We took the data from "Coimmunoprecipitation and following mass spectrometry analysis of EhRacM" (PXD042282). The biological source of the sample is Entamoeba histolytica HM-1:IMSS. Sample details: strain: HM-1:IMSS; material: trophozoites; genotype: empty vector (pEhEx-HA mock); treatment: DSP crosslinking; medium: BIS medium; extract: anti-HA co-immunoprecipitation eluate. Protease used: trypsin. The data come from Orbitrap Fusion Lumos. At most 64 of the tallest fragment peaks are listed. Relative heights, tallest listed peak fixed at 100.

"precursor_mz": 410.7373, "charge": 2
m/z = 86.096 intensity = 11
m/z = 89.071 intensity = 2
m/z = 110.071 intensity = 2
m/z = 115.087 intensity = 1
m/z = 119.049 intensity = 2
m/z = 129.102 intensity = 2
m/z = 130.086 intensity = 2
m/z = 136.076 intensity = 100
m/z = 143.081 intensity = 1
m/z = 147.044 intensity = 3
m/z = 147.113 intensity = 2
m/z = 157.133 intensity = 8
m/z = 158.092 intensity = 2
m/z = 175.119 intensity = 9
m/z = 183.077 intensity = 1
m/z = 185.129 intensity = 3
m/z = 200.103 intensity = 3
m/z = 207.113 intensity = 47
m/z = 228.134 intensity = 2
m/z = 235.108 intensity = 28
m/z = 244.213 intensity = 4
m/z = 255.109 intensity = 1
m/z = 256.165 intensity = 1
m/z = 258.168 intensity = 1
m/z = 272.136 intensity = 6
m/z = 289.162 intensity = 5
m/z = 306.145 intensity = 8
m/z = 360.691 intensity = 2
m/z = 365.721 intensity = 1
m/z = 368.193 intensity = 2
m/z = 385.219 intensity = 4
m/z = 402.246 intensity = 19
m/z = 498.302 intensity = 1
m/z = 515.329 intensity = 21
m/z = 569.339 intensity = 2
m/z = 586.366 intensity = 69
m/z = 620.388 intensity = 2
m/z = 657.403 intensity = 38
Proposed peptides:
* YAAILNR [99%]
Molecular formula: C37H61N11O10; Mass error: -0.3 ppm; Backbone bonds with an ion: 6 of 6
Assigned peaks:
| m/z | ion |
|---|---|
| 136.08 | imm Y |
| 586.37 | y5 |
| 207.11 | a2 |
| 657.40 | y6 |
| 235.11 | b2 |
| 515.33 | y4 |
| 402.25 | y3 |
| 86.10 | imm L/I |
| 175.12 | y1 |
| 306.15 | b3 |
| 157.13 | internal AI-CO |
| 272.14 | y2-NH3 |
| 289.16 | y2 |
| 385.22 | y3-NH3 |
| 185.13 | internal AI |
| 569.34 | y5-NH3 |
| 158.09 | y1-NH3 |
| 228.13 | internal LN |
| 256.17 | internal AAI |
| 258.17 | y4 2+ |
| 498.30 | y4-NH3 |
| 115.09 | internal AA-CO |
| 143.08 | internal AA |